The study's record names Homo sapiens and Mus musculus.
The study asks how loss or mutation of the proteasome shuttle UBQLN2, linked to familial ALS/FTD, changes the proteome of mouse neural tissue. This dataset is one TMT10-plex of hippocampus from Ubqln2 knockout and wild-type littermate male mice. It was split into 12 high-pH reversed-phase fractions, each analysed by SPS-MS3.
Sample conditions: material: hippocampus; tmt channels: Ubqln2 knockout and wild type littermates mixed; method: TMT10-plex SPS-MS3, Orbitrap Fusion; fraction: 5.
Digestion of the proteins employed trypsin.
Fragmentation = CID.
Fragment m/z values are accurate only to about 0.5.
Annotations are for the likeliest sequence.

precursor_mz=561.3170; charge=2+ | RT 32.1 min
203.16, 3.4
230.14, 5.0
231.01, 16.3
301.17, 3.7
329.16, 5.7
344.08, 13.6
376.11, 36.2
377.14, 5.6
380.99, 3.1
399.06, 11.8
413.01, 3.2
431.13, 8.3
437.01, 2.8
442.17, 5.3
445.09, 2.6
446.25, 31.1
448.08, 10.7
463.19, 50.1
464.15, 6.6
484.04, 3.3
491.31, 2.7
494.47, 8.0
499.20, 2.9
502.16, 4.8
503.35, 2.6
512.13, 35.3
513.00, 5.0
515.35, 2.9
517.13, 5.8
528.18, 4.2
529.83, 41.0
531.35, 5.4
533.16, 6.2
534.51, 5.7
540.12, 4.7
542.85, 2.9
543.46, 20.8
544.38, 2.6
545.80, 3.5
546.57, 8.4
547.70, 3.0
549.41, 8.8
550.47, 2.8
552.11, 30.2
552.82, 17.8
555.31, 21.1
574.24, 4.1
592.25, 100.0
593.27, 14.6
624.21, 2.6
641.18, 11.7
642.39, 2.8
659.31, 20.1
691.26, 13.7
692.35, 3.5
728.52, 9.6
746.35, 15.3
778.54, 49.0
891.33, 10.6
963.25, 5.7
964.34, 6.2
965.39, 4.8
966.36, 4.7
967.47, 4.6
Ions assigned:
mz,ion
592.25,y3
463.19,y2
778.54,y5
376.11,y1
512.13,b5-H2O
446.25,y6²⁺
552.11,p-H2O²⁺
659.31,b6
231.01,b2
746.35,b7
593.27,y3 M+1
691.26,y4
344.08,b3
641.18,b6-H2O
891.33,y6
431.13,b4
464.15,y2 M+1
377.14,y1 M+1
513.00,b5-H2O M+1
574.24,y3-H2O
692.35,y4 M+1
203.16,a2
413.01,b4-H2O
Best candidate: TEISVESK[TMT6plex]
Confidence in the match: 99%
Next best: none close
Modifications: a TMT 6/10/11-plex tag on K8; Chemical formula: C45[13C]4H85N10[15N]O18; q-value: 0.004; Order not shown by the fragments: T1-E2